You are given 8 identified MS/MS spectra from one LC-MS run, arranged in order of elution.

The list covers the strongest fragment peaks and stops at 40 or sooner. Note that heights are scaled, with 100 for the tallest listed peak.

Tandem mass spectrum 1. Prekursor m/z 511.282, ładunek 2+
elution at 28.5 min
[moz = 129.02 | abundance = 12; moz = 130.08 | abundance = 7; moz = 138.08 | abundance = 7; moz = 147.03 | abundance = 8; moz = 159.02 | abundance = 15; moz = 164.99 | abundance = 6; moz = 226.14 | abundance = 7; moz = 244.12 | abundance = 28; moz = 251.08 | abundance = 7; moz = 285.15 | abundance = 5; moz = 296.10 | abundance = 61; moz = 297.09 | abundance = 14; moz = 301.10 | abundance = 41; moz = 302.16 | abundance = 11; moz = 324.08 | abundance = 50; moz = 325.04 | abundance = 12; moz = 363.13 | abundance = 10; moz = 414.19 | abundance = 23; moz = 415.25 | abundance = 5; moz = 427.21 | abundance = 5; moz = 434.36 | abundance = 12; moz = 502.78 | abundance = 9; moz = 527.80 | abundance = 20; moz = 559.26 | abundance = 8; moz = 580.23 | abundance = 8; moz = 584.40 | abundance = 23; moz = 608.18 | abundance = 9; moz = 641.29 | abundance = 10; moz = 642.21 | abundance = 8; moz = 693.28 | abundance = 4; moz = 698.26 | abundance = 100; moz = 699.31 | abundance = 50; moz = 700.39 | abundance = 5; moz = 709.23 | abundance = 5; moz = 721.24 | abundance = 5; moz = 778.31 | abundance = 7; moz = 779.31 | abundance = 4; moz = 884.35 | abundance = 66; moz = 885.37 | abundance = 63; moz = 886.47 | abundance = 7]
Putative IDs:
* HWGGGILGPK	almost certain
Modifications: none; Measured neutral mass: 1020.549 Da
Peak assignments: 698.26: y(8), 884.35: y(9), 296.10: a(2), 699.31: y(8) isotope, 324.08: b(2), 301.10: y(3), 244.12: y(2), 584.40: y(6), 414.19: y(4), 159.02: immonium W, 129.02: y(1)-H2O, 641.29: y(7), 363.13: b(3)-H2O, 608.18: b(6), 147.03: y(1), 580.23: a(6), 226.14: y(2)-H2O, 778.31: b(8), 721.24: b(7), 415.25: y(4) isotope, 693.28: a(7), 779.31: b(8) isotope

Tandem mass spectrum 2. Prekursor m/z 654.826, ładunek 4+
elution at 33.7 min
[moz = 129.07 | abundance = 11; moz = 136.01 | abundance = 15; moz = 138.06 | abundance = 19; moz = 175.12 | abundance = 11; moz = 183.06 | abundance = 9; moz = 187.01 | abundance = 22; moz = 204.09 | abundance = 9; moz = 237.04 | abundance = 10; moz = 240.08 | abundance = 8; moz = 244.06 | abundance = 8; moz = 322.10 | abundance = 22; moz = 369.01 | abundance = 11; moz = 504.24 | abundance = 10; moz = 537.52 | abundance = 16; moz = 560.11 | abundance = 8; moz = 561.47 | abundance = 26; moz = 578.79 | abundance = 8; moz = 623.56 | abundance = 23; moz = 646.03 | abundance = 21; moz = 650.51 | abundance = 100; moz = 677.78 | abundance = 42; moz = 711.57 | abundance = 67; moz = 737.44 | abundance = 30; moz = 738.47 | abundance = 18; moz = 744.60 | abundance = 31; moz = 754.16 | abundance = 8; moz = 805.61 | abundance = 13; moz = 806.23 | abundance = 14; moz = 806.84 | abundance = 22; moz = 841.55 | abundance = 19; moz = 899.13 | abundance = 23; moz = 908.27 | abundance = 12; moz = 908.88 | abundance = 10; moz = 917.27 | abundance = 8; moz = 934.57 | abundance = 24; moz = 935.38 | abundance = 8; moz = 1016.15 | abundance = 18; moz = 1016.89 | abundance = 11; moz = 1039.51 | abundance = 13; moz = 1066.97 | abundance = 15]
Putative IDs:
* QAGEVTYADAHKERPNEGVIEFR	highly likely
Modifications: none; Measured neutral mass: 2615.275 Da
Peak assignments: 650.51: precursor-H2O(4+), 711.57: y(18)(3+), 677.78: y(17)(3+), 744.60: y(19)(3+), 737.44: y(12)(2+), 561.47: y(14)(3+), 934.57: y(16)(2+), 623.56: y(16)(3+), 899.13: y(15)(2+), 322.10: y(2), 841.55: y(14)(2+), 1016.15: y(17)(2+), 136.01: immonium Y, 1066.97: y(18)(2+), 806.23: y(13)(2+), 175.12: y(1), 183.06: b(2)-NH3, 240.08: b(3)-NH3, 917.27: b(9)-H2O

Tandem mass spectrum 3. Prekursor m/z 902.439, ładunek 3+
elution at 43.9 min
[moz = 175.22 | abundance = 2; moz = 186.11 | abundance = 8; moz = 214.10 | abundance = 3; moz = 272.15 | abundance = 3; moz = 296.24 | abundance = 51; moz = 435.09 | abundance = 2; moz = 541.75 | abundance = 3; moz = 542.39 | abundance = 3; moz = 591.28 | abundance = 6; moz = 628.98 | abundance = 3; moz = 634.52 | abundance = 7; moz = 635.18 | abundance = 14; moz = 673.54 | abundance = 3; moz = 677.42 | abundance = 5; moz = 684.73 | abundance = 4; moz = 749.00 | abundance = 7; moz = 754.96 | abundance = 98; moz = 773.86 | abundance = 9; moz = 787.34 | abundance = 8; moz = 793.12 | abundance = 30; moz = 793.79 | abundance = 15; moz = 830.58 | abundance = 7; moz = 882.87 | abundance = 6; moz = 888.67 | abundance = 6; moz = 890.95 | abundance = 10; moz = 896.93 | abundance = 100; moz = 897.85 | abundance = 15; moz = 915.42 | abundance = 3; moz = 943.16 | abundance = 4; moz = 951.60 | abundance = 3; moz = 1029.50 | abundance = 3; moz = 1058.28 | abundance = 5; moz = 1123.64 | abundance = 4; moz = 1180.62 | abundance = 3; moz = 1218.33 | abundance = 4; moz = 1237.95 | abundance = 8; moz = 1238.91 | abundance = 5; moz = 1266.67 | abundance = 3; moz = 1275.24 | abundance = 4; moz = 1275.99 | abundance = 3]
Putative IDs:
* NVDDGTSDRQYSHALVAGIDRYPR	highly likely
Modifications: none; Measured neutral mass: 2704.295 Da
Peak assignments: 754.96: y(20)(3+), 296.24: y(4)(2+), 793.12: y(21)(3+), 773.86: b(14)(2+), 186.11: a(2), 830.58: b(15)(2+), 591.28: y(4), 1058.28: b(20)(2+), 1029.50: y(9)-NH3, 915.42: b(17)(2+), 214.10: b(2), 951.60: y(16)(2+), 272.15: y(2), 175.22: y(1), 435.09: y(3)

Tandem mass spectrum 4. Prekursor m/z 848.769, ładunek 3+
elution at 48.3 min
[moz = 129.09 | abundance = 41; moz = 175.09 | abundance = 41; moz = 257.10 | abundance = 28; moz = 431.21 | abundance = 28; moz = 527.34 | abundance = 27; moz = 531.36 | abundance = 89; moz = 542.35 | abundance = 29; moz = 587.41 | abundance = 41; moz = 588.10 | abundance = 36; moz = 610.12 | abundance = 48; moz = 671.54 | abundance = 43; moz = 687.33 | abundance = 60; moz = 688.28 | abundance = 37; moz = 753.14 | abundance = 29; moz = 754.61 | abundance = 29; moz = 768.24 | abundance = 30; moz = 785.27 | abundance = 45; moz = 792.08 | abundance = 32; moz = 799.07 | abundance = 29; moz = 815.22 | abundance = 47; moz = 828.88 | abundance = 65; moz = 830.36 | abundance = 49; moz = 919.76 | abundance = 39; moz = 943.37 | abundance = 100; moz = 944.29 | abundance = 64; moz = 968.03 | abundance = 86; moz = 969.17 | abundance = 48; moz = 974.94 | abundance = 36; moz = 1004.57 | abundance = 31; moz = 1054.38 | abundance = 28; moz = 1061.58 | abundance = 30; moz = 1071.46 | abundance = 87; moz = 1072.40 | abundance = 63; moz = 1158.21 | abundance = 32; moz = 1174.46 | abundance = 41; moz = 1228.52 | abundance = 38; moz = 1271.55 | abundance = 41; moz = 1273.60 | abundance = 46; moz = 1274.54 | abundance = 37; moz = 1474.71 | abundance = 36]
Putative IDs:
* QLQQERDYLVSLQQQQQQQR	highly likely
Modifications: none; Measured neutral mass: 2543.285 Da
Peak assignments: 943.37: y(7), 531.36: b(8)(2+), 1071.46: y(8), 944.29: y(7) isotope, 1072.40: y(8) isotope, 687.33: y(5), 815.22: y(6), 1273.60: b(10), 1174.46: b(9), 1271.55: y(10), 175.09: y(1), 1274.54: b(10) isotope, 1061.58: b(8), 768.24: y(18)(3+), 431.21: y(3), 1054.38: y(8)-NH3, 527.34: y(8)-H2O(2+)

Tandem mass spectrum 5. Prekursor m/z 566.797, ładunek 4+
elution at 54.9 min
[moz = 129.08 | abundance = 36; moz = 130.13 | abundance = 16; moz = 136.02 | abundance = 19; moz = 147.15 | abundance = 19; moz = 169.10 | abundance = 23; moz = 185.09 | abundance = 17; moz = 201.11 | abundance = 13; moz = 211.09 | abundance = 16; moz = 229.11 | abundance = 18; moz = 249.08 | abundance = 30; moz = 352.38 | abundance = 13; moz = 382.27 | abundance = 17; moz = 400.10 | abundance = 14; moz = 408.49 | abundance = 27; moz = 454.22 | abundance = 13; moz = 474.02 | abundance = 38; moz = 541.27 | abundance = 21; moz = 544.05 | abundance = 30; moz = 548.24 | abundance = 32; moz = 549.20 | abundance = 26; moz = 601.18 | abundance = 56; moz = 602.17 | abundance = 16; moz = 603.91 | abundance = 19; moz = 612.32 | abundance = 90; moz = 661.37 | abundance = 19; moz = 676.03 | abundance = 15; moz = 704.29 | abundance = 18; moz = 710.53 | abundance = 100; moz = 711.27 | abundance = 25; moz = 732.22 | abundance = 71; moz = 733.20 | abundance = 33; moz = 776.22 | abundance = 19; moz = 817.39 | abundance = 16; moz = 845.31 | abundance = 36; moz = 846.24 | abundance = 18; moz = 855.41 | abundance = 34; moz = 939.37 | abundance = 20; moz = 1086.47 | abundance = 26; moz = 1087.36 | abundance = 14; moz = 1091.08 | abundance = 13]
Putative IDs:
* ARPEFMLPVHFYGRVESTK	almost certain
Modifications: none; Measured neutral mass: 2263.159 Da
Peak assignments: 710.53: y(12)(2+), 612.32: y(10)(2+), 732.22: b(6), 601.18: b(5), 474.02: y(12)(3+), 845.31: b(7), 129.08: y(1)-H2O, 733.20: b(6) isotope, 544.05: y(9)(2+), 408.49: y(10)(3+), 1086.47: y(9), 939.37: y(8), 136.02: immonium Y, 147.15: y(1), 776.22: y(7), 846.24: b(7) isotope, 704.29: a(6), 211.09: b(2)-NH3, 602.17: b(5) isotope, 1087.36: y(9) isotope, 454.22: b(4)

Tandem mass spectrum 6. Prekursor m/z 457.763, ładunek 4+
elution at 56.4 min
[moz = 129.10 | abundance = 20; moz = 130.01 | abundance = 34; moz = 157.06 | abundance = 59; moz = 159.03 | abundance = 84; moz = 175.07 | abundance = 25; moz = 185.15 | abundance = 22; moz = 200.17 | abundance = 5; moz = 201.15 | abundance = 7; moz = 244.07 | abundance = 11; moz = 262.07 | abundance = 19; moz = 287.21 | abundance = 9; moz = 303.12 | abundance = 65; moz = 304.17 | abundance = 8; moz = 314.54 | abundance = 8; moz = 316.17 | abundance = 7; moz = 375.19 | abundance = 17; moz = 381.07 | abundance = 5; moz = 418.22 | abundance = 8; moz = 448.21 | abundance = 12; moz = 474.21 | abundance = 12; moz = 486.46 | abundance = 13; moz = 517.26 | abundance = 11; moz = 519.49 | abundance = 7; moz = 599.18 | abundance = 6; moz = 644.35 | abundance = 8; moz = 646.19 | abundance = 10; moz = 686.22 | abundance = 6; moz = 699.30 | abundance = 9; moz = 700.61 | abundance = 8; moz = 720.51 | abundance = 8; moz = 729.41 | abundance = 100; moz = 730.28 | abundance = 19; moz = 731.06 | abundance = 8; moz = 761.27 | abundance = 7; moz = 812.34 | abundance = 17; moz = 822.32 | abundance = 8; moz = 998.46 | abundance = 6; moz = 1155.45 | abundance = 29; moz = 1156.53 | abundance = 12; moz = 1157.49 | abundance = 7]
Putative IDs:
* ALSVGLLRGSIDEVDKR	almost certain
Modifications: none; Measured neutral mass: 1827.023 Da
Peak assignments: 729.41: y(13)(2+), 303.12: y(2), 157.06: a(2) or y(1)-H2O, 175.07: y(1), 185.15: b(2), 244.07: a(3), 517.26: y(4), 646.19: y(5), 644.35: y(11)(2+), 418.22: y(3), 700.61: y(12)(2+), 720.51: y(13)-H2O(2+), 822.32: y(15)(2+), 761.27: y(6), 381.07: y(6)(2+)

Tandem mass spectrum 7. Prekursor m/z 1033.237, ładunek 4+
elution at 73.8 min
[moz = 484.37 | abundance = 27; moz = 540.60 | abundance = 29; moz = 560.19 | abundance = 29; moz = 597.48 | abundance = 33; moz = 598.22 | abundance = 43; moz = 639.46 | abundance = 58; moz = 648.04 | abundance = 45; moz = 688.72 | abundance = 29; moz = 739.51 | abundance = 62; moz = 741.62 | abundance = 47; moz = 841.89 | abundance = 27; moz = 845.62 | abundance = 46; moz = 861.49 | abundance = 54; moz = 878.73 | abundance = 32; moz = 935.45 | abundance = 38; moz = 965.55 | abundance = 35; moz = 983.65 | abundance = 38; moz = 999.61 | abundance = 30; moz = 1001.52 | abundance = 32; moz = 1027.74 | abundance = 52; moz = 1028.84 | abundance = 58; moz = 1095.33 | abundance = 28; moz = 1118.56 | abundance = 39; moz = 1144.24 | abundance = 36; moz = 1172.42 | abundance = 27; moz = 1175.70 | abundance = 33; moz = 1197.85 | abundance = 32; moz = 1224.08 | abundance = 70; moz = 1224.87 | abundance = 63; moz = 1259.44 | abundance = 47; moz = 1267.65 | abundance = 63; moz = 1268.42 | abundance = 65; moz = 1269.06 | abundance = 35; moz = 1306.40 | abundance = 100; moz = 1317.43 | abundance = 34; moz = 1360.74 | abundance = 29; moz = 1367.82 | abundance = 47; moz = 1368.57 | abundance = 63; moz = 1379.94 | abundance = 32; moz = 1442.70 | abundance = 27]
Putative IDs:
* TNHIGHSGYLNTVTVSPDGSLCASGGKDGQAMLWDLNEGK	highly likely
Modifications: none; Measured neutral mass: 4128.919 Da
Peak assignments: 1268.42: y(25)(2+), 1368.57: y(27)(2+), 1028.84: precursor-H2O(4+), 861.49: y(7), 560.19: y(5), 540.60: b(10)(2+), 484.37: b(9)(2+), 841.89: b(16)(2+)

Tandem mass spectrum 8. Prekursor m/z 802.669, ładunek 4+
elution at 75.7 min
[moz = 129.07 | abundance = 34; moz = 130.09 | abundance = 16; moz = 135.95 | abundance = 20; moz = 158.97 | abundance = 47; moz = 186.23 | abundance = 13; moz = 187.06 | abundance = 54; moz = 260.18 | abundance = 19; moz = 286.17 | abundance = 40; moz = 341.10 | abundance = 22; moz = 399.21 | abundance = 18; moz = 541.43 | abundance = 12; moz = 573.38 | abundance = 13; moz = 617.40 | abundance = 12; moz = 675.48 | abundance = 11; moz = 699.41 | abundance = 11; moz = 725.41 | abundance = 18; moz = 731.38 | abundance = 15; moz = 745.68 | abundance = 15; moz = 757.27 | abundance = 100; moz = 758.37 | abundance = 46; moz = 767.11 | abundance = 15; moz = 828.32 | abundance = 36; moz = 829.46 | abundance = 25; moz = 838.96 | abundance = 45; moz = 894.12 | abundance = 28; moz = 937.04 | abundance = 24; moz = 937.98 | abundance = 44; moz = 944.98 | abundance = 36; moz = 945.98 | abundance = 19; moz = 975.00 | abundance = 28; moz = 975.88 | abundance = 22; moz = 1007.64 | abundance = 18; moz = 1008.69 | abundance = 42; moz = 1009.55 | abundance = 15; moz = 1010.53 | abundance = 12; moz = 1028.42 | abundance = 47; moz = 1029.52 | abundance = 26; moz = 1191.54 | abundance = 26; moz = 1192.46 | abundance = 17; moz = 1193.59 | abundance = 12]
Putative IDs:
* SVVLMSHLGRPDGVPMPDKYSLAPAAEELK	highly likely
Modifications: none; Measured neutral mass: 3206.647 Da
Peak assignments: 757.27: y(7), 187.06: b(2), 1028.42: y(10), 158.97: a(2), 758.37: y(7) isotope, 838.96: b(16)(2+), 1008.69: b(19)(2+), 286.17: b(3), 828.32: y(8), 944.98: b(18)(2+), 129.07: y(1)-H2O, 975.00: y(27)(3+), 1191.54: y(11), 1029.52: y(10) isotope, 829.46: y(8) isotope, 135.95: immonium Y, 260.18: y(2), 399.21: b(4), 1192.46: y(11) isotope, 617.40: b(6), 675.48: b(13)(2+)

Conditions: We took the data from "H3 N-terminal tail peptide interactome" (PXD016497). The biological material was derived from Xenopus laevis. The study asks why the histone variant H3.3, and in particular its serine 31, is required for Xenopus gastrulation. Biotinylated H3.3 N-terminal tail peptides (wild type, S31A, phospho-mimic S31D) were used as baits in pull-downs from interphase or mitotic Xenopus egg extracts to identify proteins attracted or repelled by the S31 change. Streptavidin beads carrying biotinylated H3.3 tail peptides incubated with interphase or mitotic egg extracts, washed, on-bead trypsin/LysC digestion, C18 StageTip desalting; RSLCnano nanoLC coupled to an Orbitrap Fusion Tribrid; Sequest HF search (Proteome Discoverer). The sample: material: egg extract; extract: biotinylated H3.3 N-terminal tail peptide pull-down, streptavidin beads. Proteolysis: trypsin. Ions fragmented via HCD. Fragment masses are of low resolution, good to about 0.5 m/z.